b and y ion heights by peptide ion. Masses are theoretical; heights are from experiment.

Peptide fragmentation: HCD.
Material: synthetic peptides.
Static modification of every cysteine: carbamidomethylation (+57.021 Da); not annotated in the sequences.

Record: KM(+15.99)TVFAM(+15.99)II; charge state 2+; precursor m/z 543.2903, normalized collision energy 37
> peak 132.102 I=24 <y1>
> peak 245.186 I=20 <y2>
> peak 276.138 I=5 <b2>
> peak 347.683 I=5 <b6^2>
> peak 377.185 I=3 <b3>
> peak 392.221 I=3 <y3>
> peak 476.254 I=19 <b4>
> peak 623.322 I=39 <b5>
> peak 694.359 I=100 <b6>
> peak 841.395 I=24 <b7>

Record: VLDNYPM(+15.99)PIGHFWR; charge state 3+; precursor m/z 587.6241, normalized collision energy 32
> peak 175.119 I=9 <y1>
> peak 213.160 I=23 <b2>
> peak 323.166 I=3 <y4^2>
> peak 328.187 I=4 <b3>
> peak 351.676 I=3 <y5^2>
> peak 361.198 I=6 <y2>
> peak 456.746 I=13 <y7^2>
> peak 508.267 I=6 <y3>
> peak 530.263 I=5 <y8^2>
> peak 578.790 I=73 <y9^2>
> peak 605.293 I=3 <b5>
> peak 645.326 I=6 <y4>
> peak 660.321 I=12 <y10^2>
> peak 702.347 I=31 <y5>
> peak 774.856 I=8 <y12^2>
> peak 815.431 I=5 <y6>
> peak 912.484 I=100 <y7>
> peak 1059.519 I=7 <y8>
> peak 1156.572 I=24 <y9>

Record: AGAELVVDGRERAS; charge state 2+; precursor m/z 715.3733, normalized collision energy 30
> peak 129.066 I=4 <b2>
> peak 200.103 I=9 <b3>
> peak 329.146 I=27 <b4>
> peak 333.188 I=12 <y3>
> peak 442.230 I=51 <b5>
> peak 445.228 I=5 <y8^2>
> peak 462.231 I=5 <y4>
> peak 494.762 I=5 <y9^2>
> peak 541.298 I=33 <b6>
> peak 551.304 I=42 <y10^2>
> peak 615.826 I=3 <y11^2>
> peak 627.333 I=42 <b12^2>
> peak 640.366 I=10 <b7>
> peak 651.344 I=7 <y12^2>
> peak 662.852 I=28 <b13^2>
> peak 675.353 I=100 <y6>
> peak 679.855 I=8 <y13^2>
> peak 755.393 I=25 <b8>
> peak 790.380 I=6 <y7>
> peak 889.449 I=6 <y8>
> peak 968.516 I=5 <b10>
> peak 988.517 I=5 <y9>
> peak 1097.559 I=7 <b11>

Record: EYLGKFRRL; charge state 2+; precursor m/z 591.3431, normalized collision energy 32
> peak 132.102 I=9 <y1>
> peak 288.203 I=15 <y2>
> peak 293.113 I=57 <b2>
> peak 388.748 I=35 <y6^2>
> peak 445.290 I=24 <y7^2>
> peak 525.796 I=100 <b8^2>
> peak 526.822 I=89 <y8^2>
> peak 776.489 I=28 <y6>
> peak 894.483 I=13 <b7>

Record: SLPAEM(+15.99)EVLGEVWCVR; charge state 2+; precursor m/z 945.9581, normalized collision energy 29
> peak 175.119 I=11 <y1>
> peak 201.123 I=4 <b2>
> peak 274.187 I=6 <y2>
> peak 298.176 I=5 <b3>
> peak 369.213 I=3 <b4>
> peak 434.218 I=15 <y3>
> peak 620.297 I=28 <y4>
> peak 645.291 I=8 <b6>
> peak 719.366 I=20 <y5>
> peak 774.334 I=4 <b7>
> peak 845.900 I=100 <y14^2>
> peak 848.408 I=12 <y6>
> peak 873.402 I=3 <b8>
> peak 905.430 I=85 <y7>
> peak 1018.514 I=74 <y8>
> peak 1117.582 I=21 <y9>
> peak 1246.625 I=19 <y10>
> peak 1393.660 I=12 <y11>
> peak 1522.703 I=7 <y12>
> peak 1593.740 I=6 <y13>
> peak 1690.793 I=5 <y14>

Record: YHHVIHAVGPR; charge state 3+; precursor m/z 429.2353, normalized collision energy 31
> peak 175.119 I=26 <y1>
> peak 272.172 I=6 <y2>
> peak 301.130 I=82 <b2>
> peak 318.682 I=47 <y6^2>
> peak 329.193 I=41 <y3>
> peak 394.204 I=25 <b6^2>
> peak 424.759 I=14 <y8^2>
> peak 428.262 I=63 <y4>
> peak 438.188 I=20 <b3>
> peak 493.288 I=81 <y9^2>
> peak 499.299 I=100 <y5>
> peak 537.257 I=19 <b4>
> peak 561.818 I=11 <y10^2>
> peak 636.358 I=41 <y6>
> peak 650.341 I=20 <b5>
> peak 749.442 I=65 <y7>
> peak 848.510 I=17 <y8>

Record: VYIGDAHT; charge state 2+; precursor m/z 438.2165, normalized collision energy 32
> peak 257.124 I=77 <y2>
> peak 263.139 I=67 <b2>
> peak 328.162 I=31 <y3>
> peak 443.188 I=9 <y4>
> peak 500.210 I=78 <y5>
> peak 613.294 I=100 <y6>
> peak 776.357 I=26 <y7>

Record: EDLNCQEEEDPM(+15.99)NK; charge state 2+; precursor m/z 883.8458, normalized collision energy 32
> peak 147.113 I=4 <y1>
> peak 245.077 I=20 <b2>
> peak 261.156 I=15 <y2>
> peak 358.161 I=6 <b3>
> peak 408.191 I=7 <y3>
> peak 472.204 I=8 <b4>
> peak 505.244 I=100 <y4>
> peak 620.271 I=16 <y5>
> peak 632.234 I=6 <b5>
> peak 648.248 I=3 <y10^2>
> peak 749.313 I=9 <y6>
> peak 878.356 I=15 <y7>
> peak 889.336 I=1 <b7>
> peak 1007.399 I=17 <y8>
> peak 1135.457 I=8 <y9>
> peak 1295.488 I=7 <y10>
> peak 1409.531 I=4 <y11>

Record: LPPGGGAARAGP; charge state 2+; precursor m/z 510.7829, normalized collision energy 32
> peak 211.144 I=14 <b2>
> peak 405.714 I=29 <y10^2>
> peak 454.241 I=100 <y11^2>
> peak 656.347 I=3 <y8>
> peak 713.369 I=9 <y9>
> peak 810.422 I=62 <y10>

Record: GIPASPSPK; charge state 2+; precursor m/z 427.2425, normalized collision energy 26
> peak 171.113 I=3 <b2>
> peak 244.166 I=2 <y2>
> peak 342.190 I=100 <y7^2>
> peak 428.250 I=3 <y4>
> peak 515.282 I=9 <y5>
> peak 586.320 I=8 <y6>
> peak 683.372 I=24 <y7>

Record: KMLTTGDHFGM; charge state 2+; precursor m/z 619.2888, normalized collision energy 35
> peak 150.058 I=48 <y1>
> peak 207.080 I=24 <y2>
> peak 260.143 I=31 <b2>
> peak 354.148 I=24 <y3>
> peak 373.227 I=28 <b3>
> peak 442.718 I=100 <b8^2>
> peak 474.274 I=10 <b4>
> peak 491.207 I=38 <y4>
> peak 516.253 I=10 <b9^2>
> peak 544.763 I=14 <b10^2>
> peak 575.322 I=3 <b5>
> peak 606.234 I=17 <y5>
> peak 632.344 I=7 <b6>
> peak 663.255 I=28 <y6>
> peak 747.371 I=31 <b7>
> peak 764.303 I=24 <y7>
> peak 865.351 I=31 <y8>
> peak 884.429 I=28 <b8>
> peak 978.435 I=28 <y9>
> peak 1109.475 I=17 <y10>

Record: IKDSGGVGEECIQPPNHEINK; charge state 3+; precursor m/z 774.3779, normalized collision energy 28
> peak 147.113 I=3 <y1>
> peak 242.186 I=6 <b2>
> peak 261.156 I=7 <y2>
> peak 357.213 I=4 <b3>
> peak 374.240 I=3 <y3>
> peak 426.222 I=3 <y7^2>
> peak 474.749 I=36 <y8^2>
> peak 503.282 I=4 <y4>
> peak 566.751 I=4 <b11^2>
> peak 623.293 I=1 <b12^2>
> peak 640.341 I=3 <y5>
> peak 657.357 I=7 <b7>
> peak 687.322 I=4 <b13^2>
> peak 754.384 I=3 <y6>
> peak 832.888 I=4 <y14^2>
> peak 843.421 I=3 <b9>
> peak 851.437 I=17 <y7>
> peak 910.933 I=3 <y16^2>
> peak 939.444 I=3 <y17^2>
> peak 948.490 I=100 <y8>
> peak 972.463 I=7 <b10>
> peak 974.447 I=3 <b18^2>
> peak 982.960 I=3 <y18^2>
> peak 1040.474 I=13 <y19^2>
> peak 1076.548 I=6 <y9>
> peak 1104.521 I=3 <y20^2>
> peak 1132.494 I=19 <b11>
> peak 1189.632 I=3 <y10>
> peak 1245.578 I=14 <b12>
> peak 1373.637 I=7 <b13>
> peak 1478.706 I=3 <y12>

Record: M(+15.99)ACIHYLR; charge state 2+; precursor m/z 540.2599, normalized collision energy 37
> peak 175.119 I=50 <y1>
> peak 219.080 I=18 <b2>
> peak 288.203 I=20 <y2>
> peak 294.666 I=25 <y4^2>
> peak 351.208 I=4 <y5^2>
> peak 379.110 I=25 <b3>
> peak 431.224 I=15 <y6^2>
> peak 451.266 I=55 <y3>
> peak 466.742 I=13 <y7^2>
> peak 492.194 I=4 <b4>
> peak 588.325 I=100 <y4>
> peak 629.253 I=4 <b5>
> peak 701.409 I=49 <y5>
> peak 861.440 I=54 <y6>
> peak 932.477 I=19 <y7>